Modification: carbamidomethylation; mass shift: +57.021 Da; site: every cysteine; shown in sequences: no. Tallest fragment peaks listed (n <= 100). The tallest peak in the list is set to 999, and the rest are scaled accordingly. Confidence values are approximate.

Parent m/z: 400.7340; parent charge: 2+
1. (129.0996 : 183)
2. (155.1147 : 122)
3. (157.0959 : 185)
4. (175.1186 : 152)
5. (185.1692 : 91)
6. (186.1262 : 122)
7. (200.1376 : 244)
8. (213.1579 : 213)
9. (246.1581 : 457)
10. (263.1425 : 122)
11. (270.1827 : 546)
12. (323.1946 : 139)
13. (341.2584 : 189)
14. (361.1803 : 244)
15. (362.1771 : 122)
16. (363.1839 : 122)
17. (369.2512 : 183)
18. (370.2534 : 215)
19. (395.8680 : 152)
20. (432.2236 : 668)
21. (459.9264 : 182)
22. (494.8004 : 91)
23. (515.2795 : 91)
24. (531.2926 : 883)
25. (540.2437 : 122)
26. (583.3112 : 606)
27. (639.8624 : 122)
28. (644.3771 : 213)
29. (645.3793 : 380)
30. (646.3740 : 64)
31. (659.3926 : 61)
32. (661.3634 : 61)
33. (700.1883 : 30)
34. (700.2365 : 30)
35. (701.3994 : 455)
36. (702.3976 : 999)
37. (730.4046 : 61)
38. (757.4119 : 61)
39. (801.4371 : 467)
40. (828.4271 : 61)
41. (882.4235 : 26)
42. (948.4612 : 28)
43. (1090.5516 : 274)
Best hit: VGLVADAR (very strong)
Elemental formula: C34H61N11O11 | Error: -2.2 ppm | Backbone bonds with an ion: 7 of 7 | Observed mass: 799.453 Da
Ions assigned: y5+ (531.2926); y4+ (432.2236); b3+ (270.1827); y2+ (246.1581); y7+ (701.3994); y3+ (361.1803); y6+ (644.3771); a4+ (341.2584); b2+ (157.0959); b4+ (369.2512); y1+ (175.1186)

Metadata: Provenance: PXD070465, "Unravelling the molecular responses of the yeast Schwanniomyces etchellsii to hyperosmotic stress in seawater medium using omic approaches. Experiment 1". The sample: organism: Schwanniomyces etchellsii; strain: CECT 11406; material: yeast cells. The protease used was trypsin. Tandem mass spectra were obtained on TripleTOF 6600+.